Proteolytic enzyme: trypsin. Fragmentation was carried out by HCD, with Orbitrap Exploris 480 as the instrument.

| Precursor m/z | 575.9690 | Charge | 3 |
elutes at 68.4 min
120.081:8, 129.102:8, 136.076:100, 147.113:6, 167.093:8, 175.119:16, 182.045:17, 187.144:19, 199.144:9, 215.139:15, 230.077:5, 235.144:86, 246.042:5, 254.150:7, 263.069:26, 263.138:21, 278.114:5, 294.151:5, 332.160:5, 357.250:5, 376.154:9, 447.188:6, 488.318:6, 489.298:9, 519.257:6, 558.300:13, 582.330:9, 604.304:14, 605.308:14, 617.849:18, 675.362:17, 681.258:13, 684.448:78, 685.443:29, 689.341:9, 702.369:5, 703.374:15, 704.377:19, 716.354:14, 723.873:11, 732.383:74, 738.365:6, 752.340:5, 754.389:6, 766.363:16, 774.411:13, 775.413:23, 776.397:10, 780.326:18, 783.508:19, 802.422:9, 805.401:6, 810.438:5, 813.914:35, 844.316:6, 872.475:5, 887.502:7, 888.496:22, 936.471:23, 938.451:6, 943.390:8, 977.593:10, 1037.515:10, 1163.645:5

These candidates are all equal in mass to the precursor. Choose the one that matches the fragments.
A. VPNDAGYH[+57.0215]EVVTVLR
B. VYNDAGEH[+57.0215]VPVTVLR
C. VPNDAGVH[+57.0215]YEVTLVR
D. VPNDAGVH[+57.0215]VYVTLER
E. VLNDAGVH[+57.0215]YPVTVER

Option B: VYNDAGEH[+57.0215]VPVTVLR.

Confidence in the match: 0.90
Fragment assignments: imm Y at 136.076; a2 at 235.144; y13++ at 732.383; y14++ at 813.914; b2 at 263.138; y7 at 783.508; y11++ at 617.849; y12++ at 675.362; y1 at 175.119; y13-NH3++ at 723.873; y8 at 977.593; b14++ at 776.397; y8++ at 489.298; y10++ at 582.330; b8 at 943.390; y14-NH3++ at 805.401; y4 at 488.318; int. ND at 230.077; y10 at 1163.645; int. YN at 278.114